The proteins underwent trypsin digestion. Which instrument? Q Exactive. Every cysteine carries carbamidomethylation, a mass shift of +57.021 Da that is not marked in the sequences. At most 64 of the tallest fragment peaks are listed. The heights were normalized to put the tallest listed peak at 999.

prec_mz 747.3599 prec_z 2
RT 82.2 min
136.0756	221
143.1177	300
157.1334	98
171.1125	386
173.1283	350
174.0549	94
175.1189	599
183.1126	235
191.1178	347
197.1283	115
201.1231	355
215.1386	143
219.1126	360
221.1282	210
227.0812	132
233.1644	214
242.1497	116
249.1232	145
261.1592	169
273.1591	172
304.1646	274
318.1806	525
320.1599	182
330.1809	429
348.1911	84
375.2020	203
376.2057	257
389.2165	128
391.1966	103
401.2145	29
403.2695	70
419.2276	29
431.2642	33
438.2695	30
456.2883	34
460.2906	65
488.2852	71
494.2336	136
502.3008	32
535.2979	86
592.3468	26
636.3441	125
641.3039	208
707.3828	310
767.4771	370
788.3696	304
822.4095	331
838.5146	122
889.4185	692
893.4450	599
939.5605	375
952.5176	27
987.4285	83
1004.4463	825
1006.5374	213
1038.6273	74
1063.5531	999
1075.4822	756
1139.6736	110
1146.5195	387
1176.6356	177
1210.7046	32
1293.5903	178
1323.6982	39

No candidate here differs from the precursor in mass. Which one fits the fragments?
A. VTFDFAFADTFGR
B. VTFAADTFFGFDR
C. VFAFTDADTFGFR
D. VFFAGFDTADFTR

Option B. b and y ions that find a matching peak: 5 for A, 12 for B, 2 for C and 1 for D.

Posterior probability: 99%
Peaks accounted for: 173.1283 -> a2; 175.1189 -> y1; 183.1126 -> b2-H2O; 201.1231 -> b2; 320.1599 -> TFA internal; 330.1809 -> b3-H2O; 348.1911 -> b3; 391.1966 -> TFAA internal; 401.2145 -> b4-H2O; 419.2276 -> b4; 494.2336 -> y4; 641.3039 -> y5; 788.3696 -> y6; 889.4185 -> y7; 1004.4463 -> y8; 1075.4822 -> y9; 1146.5195 -> y10; 1293.5903 -> y11